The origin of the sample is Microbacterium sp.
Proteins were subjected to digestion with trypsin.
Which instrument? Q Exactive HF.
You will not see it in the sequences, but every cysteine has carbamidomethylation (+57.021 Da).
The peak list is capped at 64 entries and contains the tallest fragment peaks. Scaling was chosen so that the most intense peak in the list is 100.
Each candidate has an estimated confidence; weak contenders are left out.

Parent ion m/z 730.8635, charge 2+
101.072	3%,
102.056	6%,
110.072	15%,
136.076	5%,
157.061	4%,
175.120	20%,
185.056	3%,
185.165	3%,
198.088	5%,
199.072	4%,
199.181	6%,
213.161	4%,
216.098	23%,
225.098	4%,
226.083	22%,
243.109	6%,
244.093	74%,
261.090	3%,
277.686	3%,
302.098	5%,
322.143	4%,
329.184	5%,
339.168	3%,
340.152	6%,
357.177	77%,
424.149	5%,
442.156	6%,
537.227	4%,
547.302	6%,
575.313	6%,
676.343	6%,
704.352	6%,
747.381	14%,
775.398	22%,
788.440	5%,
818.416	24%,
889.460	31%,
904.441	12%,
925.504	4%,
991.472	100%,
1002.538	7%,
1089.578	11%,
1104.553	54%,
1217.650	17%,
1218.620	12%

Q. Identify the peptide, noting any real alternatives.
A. QNESLAAAEMLGAR, probability 99%

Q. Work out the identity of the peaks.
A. 175.120: y1+ +R | 547.302: y5+ | 676.343: y6+ +E | 747.381: y7+ +A | 818.416: y8+ +A | 889.460: y9+ +A | 1002.538: y10+ +L | 1089.578: y11+ +S | 1218.620: y12+ +E | 243.109: b2+ +QN | 225.098: b2-H2O+ | 226.083: b2-NH3+ | 442.156: b4-NH3+ | 101.072: a1+ | 102.056: imm(E)

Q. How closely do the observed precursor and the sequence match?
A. The calculated m/z equals 730.8617; accordingly, the error equals +2.4 ppm.

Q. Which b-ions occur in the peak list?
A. b2.